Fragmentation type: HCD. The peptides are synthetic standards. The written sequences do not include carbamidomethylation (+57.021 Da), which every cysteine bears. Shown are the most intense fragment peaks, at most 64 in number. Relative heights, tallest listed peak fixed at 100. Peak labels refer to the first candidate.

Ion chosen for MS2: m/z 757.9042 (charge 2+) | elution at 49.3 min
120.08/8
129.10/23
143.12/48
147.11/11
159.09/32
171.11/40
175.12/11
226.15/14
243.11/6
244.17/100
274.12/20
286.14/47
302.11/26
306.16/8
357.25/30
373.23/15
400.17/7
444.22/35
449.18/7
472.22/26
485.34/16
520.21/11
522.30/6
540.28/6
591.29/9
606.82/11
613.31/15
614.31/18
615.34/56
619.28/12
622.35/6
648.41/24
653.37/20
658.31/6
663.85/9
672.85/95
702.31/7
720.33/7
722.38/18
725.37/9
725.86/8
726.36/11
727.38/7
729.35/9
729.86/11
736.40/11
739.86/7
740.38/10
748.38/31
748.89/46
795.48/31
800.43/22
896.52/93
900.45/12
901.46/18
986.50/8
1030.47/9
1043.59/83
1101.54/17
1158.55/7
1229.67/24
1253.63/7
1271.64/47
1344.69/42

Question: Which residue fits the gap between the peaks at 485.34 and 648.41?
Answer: Gap 163.07: tyrosine (Y), residue mass 163.06.

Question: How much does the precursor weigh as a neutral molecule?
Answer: Taking the proton mass 1.00728 off the m/z and then multiplying by 2 gives 1513.794 Da.

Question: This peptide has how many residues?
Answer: The peptide has 12 residues.

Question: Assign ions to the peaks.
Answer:
147.11 → y1 +K
244.17 → y2 +P
357.25 → y3 +L
485.34 → y4 +K
648.41 → y5 +Y
795.48 → y6 +F
896.52 → y7 +T
1043.59 → y8 +F
522.30 → y8(2+)
1229.67 → y9 +W
615.34 → y9(2+)
1344.69 → y10 +D
672.85 → y10(2+)
722.38 → y11(2+) +V
171.11 → b2 +AV
286.14 → b3 +D
472.22 → b4 +W
619.28 → b5 +F
720.33 → b6 +T
1030.47 → b8 +FY
1271.64 → b10 +KL
129.10 → y1-H2O
226.15 → y2-H2O
606.82 → y9-NH3(2+)
663.85 → y10-H2O(2+)
1253.63 → b10-H2O
143.12 → a2
444.22 → a4
591.29 → a5
748.89 → prec-H2O(2+)
274.12 → DW-CO internal
302.11 → DW internal
449.18 → DWF internal
540.28 → TFYK internal
120.08 → F immonium
159.09 → W immonium

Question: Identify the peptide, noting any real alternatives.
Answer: AVDWFTFYKLPK
How sure: 0.99
Could also be: none in contention